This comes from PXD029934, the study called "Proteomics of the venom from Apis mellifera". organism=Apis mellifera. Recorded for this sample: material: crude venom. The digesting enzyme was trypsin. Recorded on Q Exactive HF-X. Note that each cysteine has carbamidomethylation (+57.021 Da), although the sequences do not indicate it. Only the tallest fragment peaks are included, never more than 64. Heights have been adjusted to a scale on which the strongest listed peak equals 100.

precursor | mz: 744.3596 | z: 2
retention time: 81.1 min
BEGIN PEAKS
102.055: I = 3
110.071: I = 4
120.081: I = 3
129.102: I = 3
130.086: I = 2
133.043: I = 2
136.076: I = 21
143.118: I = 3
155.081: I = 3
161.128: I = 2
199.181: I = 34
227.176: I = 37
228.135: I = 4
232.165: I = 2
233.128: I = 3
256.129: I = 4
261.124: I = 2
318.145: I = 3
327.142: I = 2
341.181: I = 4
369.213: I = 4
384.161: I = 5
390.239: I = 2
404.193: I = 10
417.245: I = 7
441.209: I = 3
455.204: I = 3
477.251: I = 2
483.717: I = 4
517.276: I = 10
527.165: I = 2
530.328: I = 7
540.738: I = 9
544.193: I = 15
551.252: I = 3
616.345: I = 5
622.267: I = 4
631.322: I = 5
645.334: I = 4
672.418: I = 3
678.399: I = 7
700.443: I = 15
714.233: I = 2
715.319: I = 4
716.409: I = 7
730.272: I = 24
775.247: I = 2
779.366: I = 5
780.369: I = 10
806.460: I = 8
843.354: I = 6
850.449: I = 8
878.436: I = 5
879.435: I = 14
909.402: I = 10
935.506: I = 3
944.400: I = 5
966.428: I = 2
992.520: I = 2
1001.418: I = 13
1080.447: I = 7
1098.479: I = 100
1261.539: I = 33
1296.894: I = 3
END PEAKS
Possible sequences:
1) IIYPGTLWCGHGN - 99%
Formula: C68H98N18O18S
Intensity explained: 63%
Source protein: Phospholipase A2 (P00630)
Organism: Apis mellifera
Neutral mass: 1486.705 Da
Ion assignments:
BEGIN PEAKS
102.055: I = 3 "?"
110.071: I = 4 "immonium H"
120.081: I = 3 "?"
129.102: I = 3 "?"
130.086: I = 2 "?"
133.043: I = 2 "immonium C(cam)"
136.076: I = 21 "immonium Y"
143.118: I = 3 "?"
155.081: I = 3 "PG internal"
161.128: I = 2 "?"
199.181: I = 34 "a2"
227.176: I = 37 "b2"
228.135: I = 4 "?"
232.165: I = 2 "?"
233.128: I = 3 "YP-CO internal"
256.129: I = 4 "PGT internal"
261.124: I = 2 "YP internal"
318.145: I = 3 "YPG internal"
327.142: I = 2 "y3"
341.181: I = 4 "?"
369.213: I = 4 "PGTL internal"
384.161: I = 5 "y4"
390.239: I = 2 "b3"
404.193: I = 10 "?"
417.245: I = 7 "?"
441.209: I = 3 "?"
455.204: I = 3 "?"
477.251: I = 2 "?"
483.717: I = 4 "?"
517.276: I = 10 "?"
527.165: I = 2 "y5-NH3"
530.328: I = 7 "?"
540.738: I = 9 "y10-H2O²⁺"
544.193: I = 15 "y5"
551.252: I = 3 "?"
616.345: I = 5 "?"
622.267: I = 4 "y11-H2O²⁺"
631.322: I = 5 "?"
645.334: I = 4 "?"
672.418: I = 3 "?"
678.399: I = 7 "?"
700.443: I = 15 "?"
714.233: I = 2 "?"
715.319: I = 4 "PGTLWC internal"
716.409: I = 7 "?"
730.272: I = 24 "y6"
775.247: I = 2 "?"
779.366: I = 5 "?"
780.369: I = 10 "?"
806.460: I = 8 "?"
843.354: I = 6 "y7"
850.449: I = 8 "?"
878.436: I = 5 "?"
879.435: I = 14 "?"
909.402: I = 10 "?"
935.506: I = 3 "?"
944.400: I = 5 "y8"
966.428: I = 2 "?"
992.520: I = 2 "?"
1001.418: I = 13 "y9"
1080.447: I = 7 "?"
1098.479: I = 100 "y10"
1261.539: I = 33 "y11"
1296.894: I = 3 "?"
END PEAKS